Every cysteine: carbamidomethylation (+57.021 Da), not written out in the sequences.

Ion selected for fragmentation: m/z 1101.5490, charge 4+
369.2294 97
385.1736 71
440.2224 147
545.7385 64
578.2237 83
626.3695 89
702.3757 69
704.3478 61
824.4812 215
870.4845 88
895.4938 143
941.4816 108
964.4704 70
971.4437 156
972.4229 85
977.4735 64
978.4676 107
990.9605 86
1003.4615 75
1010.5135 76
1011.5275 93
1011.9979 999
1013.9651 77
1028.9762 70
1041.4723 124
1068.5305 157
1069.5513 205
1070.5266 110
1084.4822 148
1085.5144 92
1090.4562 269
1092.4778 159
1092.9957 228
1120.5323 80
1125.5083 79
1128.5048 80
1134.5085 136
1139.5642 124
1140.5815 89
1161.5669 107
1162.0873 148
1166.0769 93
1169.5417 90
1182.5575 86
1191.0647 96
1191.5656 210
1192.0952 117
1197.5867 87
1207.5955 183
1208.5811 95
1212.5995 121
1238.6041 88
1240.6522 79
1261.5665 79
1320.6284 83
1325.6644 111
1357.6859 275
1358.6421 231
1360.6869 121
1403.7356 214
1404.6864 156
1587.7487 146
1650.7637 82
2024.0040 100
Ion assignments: 626.3695 (y5), 895.4938 (y8 +APT), 1010.5135 (y9 +D), 1139.5642 (y10 +E), 1325.6644 (y12 +SV), 1011.9979 (y19++), 1068.5305 (y20++ +I), 1161.5669 (y21++ +W), 1128.5048 (y30+++), 1240.6522 (b10), 1403.7356 (b11 +Y), 990.9605 (b16++), 1041.4723 (b17++ +T), 1134.5085 (b18++ +W), 1191.0647 (b19++ +I), 1125.5083 (b18-H2O++), 1182.5575 (b19-NH3++), 1191.5656 (b19++ iso1)
First choice: DKQVLLHWGYYPDSYDTWIPASEIEASVEDAPTPEKPR
Match confidence: 0.90
Formula: C201H292N48O64; Mass error: +13.6 ppm; Backbone bonds with an ion: 12 of 37; Taxon: Homo sapiens; Observed mass: 4402.167 Da; Residues the ladder does not order: D1-W8, G9-Y10, P12-D16, P20-A26, S27-V28, A31-T33, P34-R38

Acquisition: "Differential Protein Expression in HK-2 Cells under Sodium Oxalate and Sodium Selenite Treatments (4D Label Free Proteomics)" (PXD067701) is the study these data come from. The analysed material came from Homo sapiens. Conditions of this sample: strain: HK-2; material: cells. Protease for the digest: trypsin. Acquisition details: instrument Q Exactive, fragmentation HCD.